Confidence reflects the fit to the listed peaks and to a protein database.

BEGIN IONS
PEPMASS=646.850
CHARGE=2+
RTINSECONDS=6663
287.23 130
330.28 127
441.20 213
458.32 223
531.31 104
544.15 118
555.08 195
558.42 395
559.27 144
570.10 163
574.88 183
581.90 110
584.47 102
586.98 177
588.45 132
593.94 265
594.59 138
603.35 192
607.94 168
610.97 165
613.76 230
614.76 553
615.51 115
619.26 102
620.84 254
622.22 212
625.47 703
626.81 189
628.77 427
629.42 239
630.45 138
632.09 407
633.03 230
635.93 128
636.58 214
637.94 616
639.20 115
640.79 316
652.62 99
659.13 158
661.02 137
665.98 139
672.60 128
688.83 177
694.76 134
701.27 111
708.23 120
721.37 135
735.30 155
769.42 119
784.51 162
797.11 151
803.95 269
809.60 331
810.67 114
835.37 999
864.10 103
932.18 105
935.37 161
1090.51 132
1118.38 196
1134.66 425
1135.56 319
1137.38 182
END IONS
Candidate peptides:
1. [TMT6plex]-GASIYNPWR	99%
Modified residues: a TMT 6/10/11-plex tag on the N-terminus
Molecular formula: C57[13C]4H90N15[15N]O15
Calculated mass: 1291.6876 Da
Bonds covered: 5 of 8
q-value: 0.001
Precursor neutral mass: 1291.685 Da
Residues the ladder does not order: S3-I4, P7-R9
Peak identities: b6 (835.37); prec-H2O++ (637.94); b4 (558.42); y3 (458.32); y3-NH3 (441.20); y7 (935.37); y5 (735.30); b4 iso1 (559.27); b5 (721.37); b1 (287.23); a2 (330.28)

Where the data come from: Proteins were digested with trypsin. Spectra were recorded on Orbitrap Fusion Lumos using CID fragmentation. Fragments were measured at unit resolution, so match them within 0.5 m/z.